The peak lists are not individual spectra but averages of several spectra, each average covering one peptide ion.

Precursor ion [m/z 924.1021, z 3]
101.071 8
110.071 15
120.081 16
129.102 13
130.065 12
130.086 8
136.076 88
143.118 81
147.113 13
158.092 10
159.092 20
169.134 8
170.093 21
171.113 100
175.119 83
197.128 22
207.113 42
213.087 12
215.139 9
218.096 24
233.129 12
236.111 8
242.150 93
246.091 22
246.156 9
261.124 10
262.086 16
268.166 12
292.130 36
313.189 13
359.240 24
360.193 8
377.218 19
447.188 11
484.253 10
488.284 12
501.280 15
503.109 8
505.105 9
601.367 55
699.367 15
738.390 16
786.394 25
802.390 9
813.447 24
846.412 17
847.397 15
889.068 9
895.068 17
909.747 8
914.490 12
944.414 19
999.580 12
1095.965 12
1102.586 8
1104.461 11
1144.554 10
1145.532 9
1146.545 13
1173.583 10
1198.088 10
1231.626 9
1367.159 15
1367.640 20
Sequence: GLAYAPYADLVW(+58.01)C(+58.01)ETSTPDLELAR [98%]
PTMs: carboxymethylation on W12 and carboxymethylation on C13; Calculated monoisotopic mass: 2769.2844 Da; Intensity explained: 51%; Cleavages seen: 10 of 23
Matched peaks:
101.071 8 none
110.071 15 none
120.081 16 none
129.102 13 none
130.065 12 none
130.086 8 none
136.076 88 immonium Y
143.118 81 a2
147.113 13 none
158.092 10 y1-NH3
159.092 20 immonium W
169.134 8 none
170.093 21 none
171.113 100 b2
175.119 83 y1
197.128 22 none
207.113 42 none
213.087 12 internal PD
215.139 9 none
218.096 24 none
233.129 12 internal PY-CO
236.111 8 none
242.150 93 b3
246.091 22 none
246.156 9 y2
261.124 10 internal PY
262.086 16 none
268.166 12 none
292.130 36 none
313.189 13 none
359.240 24 y3
360.193 8 none
377.218 19 none
447.188 11 internal PYAD
484.253 10 none
488.284 12 y4
501.280 15 none
503.109 8 none
505.105 9 none
601.367 55 y5
699.367 15 y6-NH3
738.390 16 none
786.394 25 none
802.390 9 none
813.447 24 y7
846.412 17 none
847.397 15 none
889.068 9 none
895.068 17 none
909.747 8 none
914.490 12 y8
944.414 19 none
999.580 12 none
1095.965 12 none
1102.586 8 none
1104.461 11 none
1144.554 10 none
1145.532 9 none
1146.545 13 none
1173.583 10 none
1198.088 10 none
1231.626 9 y11
1367.159 15 none
1367.640 20 none

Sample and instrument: Organism: Escherichia coli. Fragmented using HCD.